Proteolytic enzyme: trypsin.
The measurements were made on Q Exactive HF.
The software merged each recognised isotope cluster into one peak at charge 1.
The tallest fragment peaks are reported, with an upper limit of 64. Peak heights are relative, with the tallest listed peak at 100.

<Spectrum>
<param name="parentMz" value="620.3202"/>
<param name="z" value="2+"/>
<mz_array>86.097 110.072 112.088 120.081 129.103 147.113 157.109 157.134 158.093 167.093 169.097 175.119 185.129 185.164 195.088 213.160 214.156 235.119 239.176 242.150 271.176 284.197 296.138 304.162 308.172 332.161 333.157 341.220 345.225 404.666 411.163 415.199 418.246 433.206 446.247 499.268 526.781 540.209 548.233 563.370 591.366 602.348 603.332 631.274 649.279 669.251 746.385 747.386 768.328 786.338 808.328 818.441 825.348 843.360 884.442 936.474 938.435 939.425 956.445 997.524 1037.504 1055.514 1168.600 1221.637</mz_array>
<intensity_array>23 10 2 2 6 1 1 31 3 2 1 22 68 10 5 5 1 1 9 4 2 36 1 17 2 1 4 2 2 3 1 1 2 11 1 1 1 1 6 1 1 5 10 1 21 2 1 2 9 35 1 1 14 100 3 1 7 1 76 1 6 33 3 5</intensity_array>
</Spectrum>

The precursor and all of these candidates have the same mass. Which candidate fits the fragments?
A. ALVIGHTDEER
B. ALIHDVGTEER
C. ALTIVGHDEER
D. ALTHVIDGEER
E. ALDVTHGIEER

Selected: A, ALVIGHTDEER. Tally of matched b and y ions: 14 for A, 8 for B, 8 for C, 7 for D and 7 for E.

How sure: 99%
Peak assignments: immonium L/I at 86.10 | immonium H at 110.07 | immonium R-NH3 at 112.09 | y1-H2O at 157.11 | a2 at 157.13 | y1-NH3 at 158.09 | int(GH-CO) at 167.09 | y1 at 175.12 | b2 at 185.13 | int(LV-CO) at 185.16 | int(GH) at 195.09 | int(LV) at 213.16 | b3 at 284.20 | int(GHT) at 296.14 | y2 at 304.16 | int(IGH) at 308.17 | int(GHTD) at 411.16 | y3 at 433.21 | y4 at 548.23 | a6 at 563.37 | b6 at 591.37 | y5-H2O at 631.27 | y5 at 649.28 | y6-H2O at 768.33 | y6 at 786.34 | y7-H2O at 825.35 | y7 at 843.36 | b9 at 936.47 | y8-H2O at 938.44 | y8-NH3 at 939.43 | y8 at 956.45 | y9-H2O at 1037.50 | y9 at 1055.51 | y10 at 1168.60